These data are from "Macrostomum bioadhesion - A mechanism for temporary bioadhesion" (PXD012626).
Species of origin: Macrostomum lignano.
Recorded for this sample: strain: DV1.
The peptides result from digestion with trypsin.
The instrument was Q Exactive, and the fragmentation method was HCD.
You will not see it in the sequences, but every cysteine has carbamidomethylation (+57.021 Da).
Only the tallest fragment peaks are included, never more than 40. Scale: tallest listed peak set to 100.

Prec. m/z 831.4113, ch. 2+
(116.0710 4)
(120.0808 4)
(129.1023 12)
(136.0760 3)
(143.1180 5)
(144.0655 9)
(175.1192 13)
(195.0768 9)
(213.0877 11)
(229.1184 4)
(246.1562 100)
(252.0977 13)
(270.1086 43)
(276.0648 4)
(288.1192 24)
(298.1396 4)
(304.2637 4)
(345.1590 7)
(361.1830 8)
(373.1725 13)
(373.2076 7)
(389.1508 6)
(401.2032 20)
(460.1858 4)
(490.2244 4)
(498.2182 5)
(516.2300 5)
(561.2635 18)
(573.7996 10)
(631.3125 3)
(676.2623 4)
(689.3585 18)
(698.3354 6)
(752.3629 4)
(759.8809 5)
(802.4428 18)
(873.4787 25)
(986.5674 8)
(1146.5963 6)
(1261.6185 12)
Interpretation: [Acetyl]-TSGIDCLALKAEDAR [99%]
PTMs: acetylation on the N-terminus
Calculated mass: 1660.8090 Da
Mass error: -0.6 ppm
Share of listed intensity explained: 87%
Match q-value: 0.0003
Observed mass: 1660.808 Da
Annotation:
  175.1192 y1
  246.1562 y2
  361.1830 y3
  490.2244 y4
  561.2635 y5
  689.3585 y6
  802.4428 y7
  873.4787 y8
  986.5674 y9
  1146.5963 y10
  573.7996 y10^2
  1261.6185 y11
  631.3125 y11^2
  759.8809 y14^2
  144.0655 b1
  288.1192 b3
  401.2032 b4
  516.2300 b5
  676.2623 b6
  213.0877 b2-H2O
  270.1086 b3-H2O
  498.2182 b5-H2O
  116.0710 a1
  373.2076 a4
  229.1184 internal-ID
  276.0648 internal-DC
  345.1590 internal-CLA
  373.1725 internal-SGID
  389.1508 internal-IDC
  460.1858 internal-DCLA